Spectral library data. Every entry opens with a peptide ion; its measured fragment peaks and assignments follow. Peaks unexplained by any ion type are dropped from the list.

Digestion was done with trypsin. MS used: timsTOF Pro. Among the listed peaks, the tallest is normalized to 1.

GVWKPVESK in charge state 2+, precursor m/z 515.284
(315.183,0.06) a3|(325.161,0.03) b3-18|(345.178,0.08) y3-18|(363.190,0.18) y3|(428.733,0.11) y7-17^2|(453.258,0.05) b4-18
(462.258,0.06) y4|(559.302,1.00) y5|(669.385,0.11) y6-18|(670.370,0.05) y6-17|(687.395,0.43) y6|(779.406,0.07) b7-17
(855.486,0.03) y7-18|(873.482,0.10) y7
Match probability: 99%

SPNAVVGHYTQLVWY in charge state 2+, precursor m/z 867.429
(283.136,0.11) int PNA|(286.153,0.16) int VW|(368.157,0.76) y2|(373.188,0.15) b8-17^2|(451.225,0.09) b5-18|(467.220,0.08) y3
(469.232,0.16) b5|(546.259,0.08) y8-18^2|(568.298,0.14) b6|(568.768,0.18) b11-18^2|(569.270,0.30) b11-17^2|(577.777,0.49) b11^2
(580.309,0.09) y4|(625.318,0.12) b12-18^2|(625.805,0.08) b12-17^2|(626.303,0.08) b12-17^2 M+1|(634.319,1.00) b12^2|(674.851,0.07) b13-18^2
(683.850,0.58) b13^2|(762.379,0.17) b8|(776.894,0.25) b14^2|(907.424,0.09) b9-18|(925.443,0.16) b9|(926.445,0.19) b9 M+1
(1026.486,0.14) b10|(1154.548,0.27) b11|(1267.633,0.23) b12|(1366.696,0.48) b13
Match probability: 99%